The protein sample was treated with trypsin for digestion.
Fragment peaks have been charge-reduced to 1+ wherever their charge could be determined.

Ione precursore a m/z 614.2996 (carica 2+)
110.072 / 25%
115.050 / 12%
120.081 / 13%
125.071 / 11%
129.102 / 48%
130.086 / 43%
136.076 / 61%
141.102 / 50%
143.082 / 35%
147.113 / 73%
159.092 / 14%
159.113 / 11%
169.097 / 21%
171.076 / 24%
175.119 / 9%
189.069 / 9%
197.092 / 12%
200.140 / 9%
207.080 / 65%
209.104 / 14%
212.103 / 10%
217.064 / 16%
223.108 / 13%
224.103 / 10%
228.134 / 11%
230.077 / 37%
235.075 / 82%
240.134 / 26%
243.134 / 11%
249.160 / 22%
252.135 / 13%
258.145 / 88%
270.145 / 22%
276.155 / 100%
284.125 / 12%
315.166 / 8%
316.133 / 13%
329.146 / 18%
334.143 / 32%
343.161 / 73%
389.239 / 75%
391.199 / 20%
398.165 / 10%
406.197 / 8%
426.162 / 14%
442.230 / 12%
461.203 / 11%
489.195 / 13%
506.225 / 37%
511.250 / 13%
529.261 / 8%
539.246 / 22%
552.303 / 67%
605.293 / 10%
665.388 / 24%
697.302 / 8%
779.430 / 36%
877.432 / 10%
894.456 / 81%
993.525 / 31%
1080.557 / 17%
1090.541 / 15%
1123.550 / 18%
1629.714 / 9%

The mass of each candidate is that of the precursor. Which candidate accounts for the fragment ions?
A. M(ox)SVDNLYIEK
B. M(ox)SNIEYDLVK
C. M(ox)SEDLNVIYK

Option A: M(ox)SVDNLYIEK.

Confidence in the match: 99%
Ion assignments: y1-H2O = 129.102, y1-NH3 = 130.086, Imm-Y = 136.076, y1 = 147.113, b2-CH4SO = 171.076, int NL-CO = 200.140, a2 = 207.080, b2-H2O = 217.064, int NL = 228.134, int DN = 230.077, b2 = 235.075, int IE = 243.134, y2-H2O = 258.145, b3-CH4SO = 270.145, y2 = 276.155, b3-H2O = 316.133, int VDN = 329.146, b3 = 334.143, int DNL = 343.161, y3 = 389.239, int NLY = 391.199, int YIE = 406.197, int VDNL = 442.230, int DNLY = 506.225, y4 = 552.303, precursor-H2O 2+ = 605.293, y5 = 665.388, y6 = 779.430, y7-NH3 = 877.432, y7 = 894.456, y8 = 993.525, y9 = 1080.557